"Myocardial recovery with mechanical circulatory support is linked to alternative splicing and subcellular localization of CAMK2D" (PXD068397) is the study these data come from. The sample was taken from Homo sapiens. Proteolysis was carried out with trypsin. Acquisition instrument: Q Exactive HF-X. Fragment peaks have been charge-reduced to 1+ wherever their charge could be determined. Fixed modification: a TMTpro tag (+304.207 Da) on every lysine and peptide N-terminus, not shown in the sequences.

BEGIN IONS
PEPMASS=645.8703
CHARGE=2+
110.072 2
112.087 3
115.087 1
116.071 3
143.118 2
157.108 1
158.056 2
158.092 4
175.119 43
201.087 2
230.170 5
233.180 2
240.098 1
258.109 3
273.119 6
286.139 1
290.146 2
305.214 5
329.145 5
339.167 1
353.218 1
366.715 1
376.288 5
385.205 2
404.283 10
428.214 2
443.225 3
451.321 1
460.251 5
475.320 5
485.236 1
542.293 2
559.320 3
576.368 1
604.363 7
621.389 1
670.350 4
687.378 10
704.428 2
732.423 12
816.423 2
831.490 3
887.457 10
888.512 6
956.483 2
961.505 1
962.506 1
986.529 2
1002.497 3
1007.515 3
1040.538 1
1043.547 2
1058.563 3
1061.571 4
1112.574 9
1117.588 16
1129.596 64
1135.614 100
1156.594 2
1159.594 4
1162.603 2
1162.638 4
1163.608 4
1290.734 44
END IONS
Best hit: VAEQVGIDR, 0.99
Calculated monoisotopic mass: 1289.7264 Da
Error: -0.3 ppm
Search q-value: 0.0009
Protein: Phosphatidylinositol-binding clathrin assembly protein (PICALM, Q13492)
Protein positions: 253-261
Protein's organism: Homo sapiens
Order taken from the database: none
Peak identities:
- y_1, 175.119
- y_2, 290.146
- y_4, 460.251
- y_5, 559.320
- y_6, 687.378
- y_7, 816.423
- y_8, 887.457
- b_1, 404.283
- b_2, 475.320
- b_3, 604.363
- b_4, 732.423
- b_5, 831.490
- b_6, 888.512
- y_1-H2O, 157.108
- y_1-NH3, 158.092
- y_2-NH3, 273.119
- y_4-NH3, 443.225
- y_5-NH3, 542.293
- y_6-NH3, 670.350
- a_1, 376.288
- a_3, 576.368
- a_4, 704.428
- p, 1290.734
- internal-GID, 286.139
- internal-AEQ, 329.145
- internal-AEQV, 428.214
- Imm-R-NH3, 112.087
- intact tag, 305.214